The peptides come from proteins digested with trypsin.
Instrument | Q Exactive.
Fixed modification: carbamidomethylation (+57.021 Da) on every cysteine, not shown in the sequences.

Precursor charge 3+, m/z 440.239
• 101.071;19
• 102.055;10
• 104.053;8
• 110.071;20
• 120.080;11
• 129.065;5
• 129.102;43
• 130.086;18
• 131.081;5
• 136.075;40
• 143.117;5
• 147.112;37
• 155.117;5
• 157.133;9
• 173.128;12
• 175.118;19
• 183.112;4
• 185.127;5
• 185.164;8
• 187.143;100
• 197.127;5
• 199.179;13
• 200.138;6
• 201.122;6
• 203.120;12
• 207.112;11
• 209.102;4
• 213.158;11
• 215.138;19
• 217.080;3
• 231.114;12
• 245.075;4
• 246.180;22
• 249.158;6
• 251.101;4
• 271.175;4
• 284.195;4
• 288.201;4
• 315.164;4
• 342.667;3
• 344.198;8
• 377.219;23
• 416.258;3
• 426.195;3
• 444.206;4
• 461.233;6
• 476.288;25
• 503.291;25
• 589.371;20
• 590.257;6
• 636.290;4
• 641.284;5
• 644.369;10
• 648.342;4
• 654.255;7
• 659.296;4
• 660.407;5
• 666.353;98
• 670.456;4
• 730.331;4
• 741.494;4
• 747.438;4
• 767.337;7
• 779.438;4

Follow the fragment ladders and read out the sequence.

With a charge of 3+, the precursor at m/z 440.239 amounts to 1317.695 Da as a neutral molecule.

y series from the C-terminal end, starting value H2O + H+ (19.018):
y1 147.112: +128.094 = K
y2 246.180: +99.068 = V
y3 377.219: +131.039 = M
y4 476.288: +99.069 = V
y5 589.371: +113.083 = L/I
y6 660.407: +71.036 = A
y7 747.438: +87.031 = S
Final y -> MH+: 571.26 = an unresolved gap

Beginning at a proton (1.007), read the b ions from the N-terminus:
b2 200.138: +199.131 = a gap (could be A + K, in either order)
b3 315.164: +115.026 = D
b4 444.206: +129.042 = E
b6 659.296: +215.090 = a gap (could be N + T, or Q + S, in either order)
b7 730.331: +71.035 = A

Across the two ladders, b 444.206 to the complement of y 747.438: 128.07 = Q

Putting the steps together: [199.131]DEQSALVMVK. This is not a full sequence. Each L may be isoleucine.

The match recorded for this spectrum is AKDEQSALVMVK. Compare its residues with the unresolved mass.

199.131 Da is AK, whose residues add up to 199.132.
The peptide's calculated mass is 1317.696 Da.

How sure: firm, 99%
Annotation:
101.071,imm. Q
102.055,imm. E
104.053,imm. M
129.102,y1-H2O
130.086,y1-NH3
147.112,y1
183.112,b2-NH3
200.138,b2
246.180,y2
284.195,internal ALV
315.164,b3
344.198,internal LVM
377.219,y3
426.195,b4-H2O
444.206,b4
476.288,y4
589.371,y5
641.284,b6-H2O
659.296,b6
660.407,y6
730.331,b7
747.438,y7